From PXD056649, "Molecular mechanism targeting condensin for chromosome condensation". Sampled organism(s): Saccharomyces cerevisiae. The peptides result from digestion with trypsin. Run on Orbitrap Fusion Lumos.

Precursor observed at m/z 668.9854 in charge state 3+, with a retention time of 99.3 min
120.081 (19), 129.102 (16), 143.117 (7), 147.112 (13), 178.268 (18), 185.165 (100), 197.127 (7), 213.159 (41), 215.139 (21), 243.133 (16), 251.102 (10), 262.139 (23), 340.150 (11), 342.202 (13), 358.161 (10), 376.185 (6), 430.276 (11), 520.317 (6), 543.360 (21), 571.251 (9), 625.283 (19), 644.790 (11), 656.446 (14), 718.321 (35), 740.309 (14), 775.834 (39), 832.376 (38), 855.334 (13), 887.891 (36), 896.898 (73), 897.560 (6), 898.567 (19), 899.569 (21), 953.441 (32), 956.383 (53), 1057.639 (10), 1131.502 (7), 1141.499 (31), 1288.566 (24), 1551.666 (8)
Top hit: VLEIDFFK(cam)TDDSFEDK (fairly confident)
Molecular formula: C91H133N19O32; Monoisotopic mass: 2003.9364 Da; Precursor error: -1.0 ppm; Cleavages seen: 13 of 15; Protein: Condensin complex subunit 2 (BRN1, P38170); Residues: 458-473
Peak annotations:
  147.112 y1
  262.139 y2
  625.283 y5
  740.309 y6
  855.334 y7
  956.383 y8
  1141.499 y9
  571.251 y9++
  1288.566 y10
  644.790 y10++
  718.321 y11++
  775.834 y12++
  832.376 y13++
  896.898 y14++
  953.441 y15++
  213.159 b2
  342.202 b3
  129.102 y1-H2O
  887.891 y14-H2O++
  185.165 a2
  215.139 internal LE-CO
  243.133 internal LE
  340.150 internal EID-H2O
  358.161 internal EID
  376.185 internal IDF
  120.081 immonium F